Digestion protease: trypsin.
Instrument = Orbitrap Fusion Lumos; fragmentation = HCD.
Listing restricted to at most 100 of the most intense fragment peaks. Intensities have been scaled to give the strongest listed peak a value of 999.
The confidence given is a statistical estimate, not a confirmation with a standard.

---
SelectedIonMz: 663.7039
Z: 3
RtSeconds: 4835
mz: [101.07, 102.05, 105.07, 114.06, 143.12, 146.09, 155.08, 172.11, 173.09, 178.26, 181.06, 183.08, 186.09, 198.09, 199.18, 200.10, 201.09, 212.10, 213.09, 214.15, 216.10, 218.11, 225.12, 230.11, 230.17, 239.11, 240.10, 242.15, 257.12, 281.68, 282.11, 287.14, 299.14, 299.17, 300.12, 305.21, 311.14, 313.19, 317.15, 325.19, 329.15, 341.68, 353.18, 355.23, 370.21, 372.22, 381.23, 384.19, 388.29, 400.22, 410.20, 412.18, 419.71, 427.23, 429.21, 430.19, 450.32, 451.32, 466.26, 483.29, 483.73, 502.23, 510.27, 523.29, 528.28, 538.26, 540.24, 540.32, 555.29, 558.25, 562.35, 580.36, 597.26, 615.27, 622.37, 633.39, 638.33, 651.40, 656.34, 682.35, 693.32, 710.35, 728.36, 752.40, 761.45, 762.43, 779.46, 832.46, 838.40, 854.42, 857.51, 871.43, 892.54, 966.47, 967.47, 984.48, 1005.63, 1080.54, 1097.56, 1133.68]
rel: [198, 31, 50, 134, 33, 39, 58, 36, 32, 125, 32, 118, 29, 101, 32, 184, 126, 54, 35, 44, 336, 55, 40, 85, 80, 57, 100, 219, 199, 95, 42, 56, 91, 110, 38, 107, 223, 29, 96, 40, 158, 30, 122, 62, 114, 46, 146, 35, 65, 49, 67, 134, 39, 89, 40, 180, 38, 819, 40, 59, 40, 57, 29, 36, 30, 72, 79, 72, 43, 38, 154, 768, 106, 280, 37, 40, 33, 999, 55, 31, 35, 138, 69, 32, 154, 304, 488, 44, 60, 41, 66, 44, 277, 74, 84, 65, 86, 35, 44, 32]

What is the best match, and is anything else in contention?
[+42.0106]-ASQTQGIQQLLQAEK[+304.2071] [very strong]

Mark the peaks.
451.32 = y1, 580.36 = y2, 651.40 = y3, 779.46 = y4, 892.54 = y5, 1005.63 = y6, 1133.68 = y7, 114.06 = b1, 201.09 = b2, 329.15 = b3, 430.19 = b4, 558.25 = b5, 615.27 = b6, 728.36 = b7, 984.48 = b9, 1097.56 = b10, 562.35 = y2-H2O, 281.68 = y2-H2O++, 633.39 = y3-H2O, 761.45 = y4-H2O, 762.43 = y4-NH3, 381.23 = y4-H2O++, 622.37 = y8-H2O++, 183.08 = b2-H2O, 311.14 = b3-H2O, 412.18 = b4-H2O, 540.24 = b5-H2O, 597.26 = b6-H2O, 710.35 = b7-H2O, 838.40 = b8-H2O, 966.47 = b9-H2O, 1080.54 = b10-NH3, 173.09 = a2, 172.11 = internal-QA-CO, 186.09 = internal-QG, 198.09 = internal-SQ-H2O, 200.10 = internal-QA, 212.10 = internal-QT-H2O, 214.15 = internal-IQ-CO, 216.10 = internal-SQ, 230.11 = internal-QT, 242.15 = internal-IQ, 257.12 = internal-QQ, 287.14 = internal-TQG, 299.14 = internal-SQT-H2O, 299.17 = internal-QGI, 313.19 = internal-LQA, 317.15 = internal-SQT, 355.23 = internal-QLL, 370.21 = internal-IQQ, 400.22 = internal-TQGI, 427.23 = internal-QGIQ, 483.29 = internal-IQQL, 101.07 = Imm-Q, 102.05 = Imm-E, 305.21 = whole tag, 967.47 = b9-H2O iso1

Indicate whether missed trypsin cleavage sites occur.
No missed sites.

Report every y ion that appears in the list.
y1, y2, y3, y4, y5, y6 and y7.

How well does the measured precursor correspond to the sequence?
Taking 663.7027 as the calculated m/z, the error equals +1.8 ppm.